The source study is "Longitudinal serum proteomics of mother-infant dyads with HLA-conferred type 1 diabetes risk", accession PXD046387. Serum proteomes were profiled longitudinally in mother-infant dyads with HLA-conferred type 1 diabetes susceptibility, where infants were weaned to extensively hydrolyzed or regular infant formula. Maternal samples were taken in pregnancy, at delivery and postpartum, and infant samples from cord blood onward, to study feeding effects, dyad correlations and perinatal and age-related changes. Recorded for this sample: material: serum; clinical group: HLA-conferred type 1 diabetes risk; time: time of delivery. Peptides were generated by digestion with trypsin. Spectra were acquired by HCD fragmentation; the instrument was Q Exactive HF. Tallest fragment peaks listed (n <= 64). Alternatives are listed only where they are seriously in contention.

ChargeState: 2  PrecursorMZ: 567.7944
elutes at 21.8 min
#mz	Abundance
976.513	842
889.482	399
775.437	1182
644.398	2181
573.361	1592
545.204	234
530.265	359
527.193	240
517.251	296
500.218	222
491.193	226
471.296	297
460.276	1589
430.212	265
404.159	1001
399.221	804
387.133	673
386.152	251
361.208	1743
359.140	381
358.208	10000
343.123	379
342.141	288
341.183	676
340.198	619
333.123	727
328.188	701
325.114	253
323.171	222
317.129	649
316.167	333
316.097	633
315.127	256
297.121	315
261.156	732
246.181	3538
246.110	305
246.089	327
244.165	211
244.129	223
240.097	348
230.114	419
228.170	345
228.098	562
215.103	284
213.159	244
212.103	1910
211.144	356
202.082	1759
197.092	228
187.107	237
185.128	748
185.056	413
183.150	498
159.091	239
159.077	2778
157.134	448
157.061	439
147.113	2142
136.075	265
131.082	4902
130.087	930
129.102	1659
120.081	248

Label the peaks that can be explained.
- 131.082: a2
- 246.181: y2
- 159.077: b2
- 644.398: y6
- 147.113: y1
- 202.082: internal-SN
- 361.208: y3
- 129.102: y1-H2O
- 573.361: y5
- 460.276: y4
- 775.437: y7
- 404.159: internal-ASNM
- 130.087: y1-NH3
- 976.513: y9
- 399.221: internal-AIVD
- 185.128: internal-AI
- 333.123: internal-SNM
- 328.188: internal-IVD
- 317.129: internal-NMA
- 228.098: b3-H2O
- 157.134: internal-AI-CO
- 889.482: y8
- 343.123: b4-NH3
- 228.170: y2-H2O
- 316.167: internal-MAI
- 246.089: internal-NM
- 246.110: b3
- 342.141: b4-H2O
- 215.103: internal-VD
- 430.212: internal-NMAI
- 213.159: internal-IV
- 187.107: internal-VD-CO
- 545.204: b6-NH3
- 491.193: b5

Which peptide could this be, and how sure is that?
SASNMAIVDVK
Assignment confidence: very strong, 99%

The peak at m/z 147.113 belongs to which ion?
mz=147.113; ion=y1; description=the last residue (K), charge 1+

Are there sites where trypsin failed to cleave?
It has none.